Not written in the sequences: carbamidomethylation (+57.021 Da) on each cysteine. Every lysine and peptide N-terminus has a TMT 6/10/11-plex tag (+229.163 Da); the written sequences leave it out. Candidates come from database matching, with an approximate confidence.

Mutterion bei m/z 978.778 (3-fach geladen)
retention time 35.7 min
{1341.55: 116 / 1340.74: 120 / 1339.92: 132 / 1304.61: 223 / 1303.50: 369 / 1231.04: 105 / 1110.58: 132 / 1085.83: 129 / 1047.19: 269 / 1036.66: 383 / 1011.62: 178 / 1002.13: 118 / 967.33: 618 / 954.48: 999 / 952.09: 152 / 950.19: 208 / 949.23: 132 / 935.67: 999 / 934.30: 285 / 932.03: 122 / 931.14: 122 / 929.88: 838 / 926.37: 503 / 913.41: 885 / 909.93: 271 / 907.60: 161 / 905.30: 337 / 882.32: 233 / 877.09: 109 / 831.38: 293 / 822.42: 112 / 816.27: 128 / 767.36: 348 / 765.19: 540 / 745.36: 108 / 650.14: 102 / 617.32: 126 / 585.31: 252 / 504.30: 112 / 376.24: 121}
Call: YQEDSDPERS[+79.9663]DYEEHQLQK
Est. probability: 0.50
Alternatives: YQEDS[+79.9663]DPERSDYEEHQLQK (0.45)
The fragments leave the site open.
Fragment matches, taking the likeliest candidate: 376.24: y(1) | 504.30: y(2) | 617.32: y(3) | 650.14: b(3) | 745.36: y(4) | 765.19: b(4) | 767.36: b(11)-H3PO4 2+ | 816.27: b(11) 2+ | 822.42: y(11)-H3PO4 2+ | 882.32: y(5) | 913.41: b(13)-H3PO4 2+ | 935.67: y(12) 2+ or y(13)-H3PO4 2+ | 949.23: b(6)-H2O | 950.19: b(6)-NH3 | 967.33: b(6) | 1011.62: y(6) | 1036.66: y(15)-H3PO4 2+ | 1047.19: b(7)-NH3 | 1085.83: y(15) 2+ | 1110.58: b(16)-H3PO4 2+ | 1231.04: b(18)-H3PO4 2+ | 1303.50: y(8) | 1304.61: y(8) 13C

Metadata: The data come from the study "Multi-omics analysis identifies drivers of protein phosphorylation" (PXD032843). The sample material stems from Mus musculus. Sample conditions: strain: Collaborative Cross strains (mixed in multiplex); material: liver; treatment: fasted 6 hours; extract: Fe-NTA phosphopeptide enrichment; multiplexed samples: male and female mice of 58 Collaborative Cross strains plus pooled reference. The digest was prepared with trypsin. Spectra were acquired by CID fragmentation. Fragment masses are of low resolution, good to about 0.5 m/z.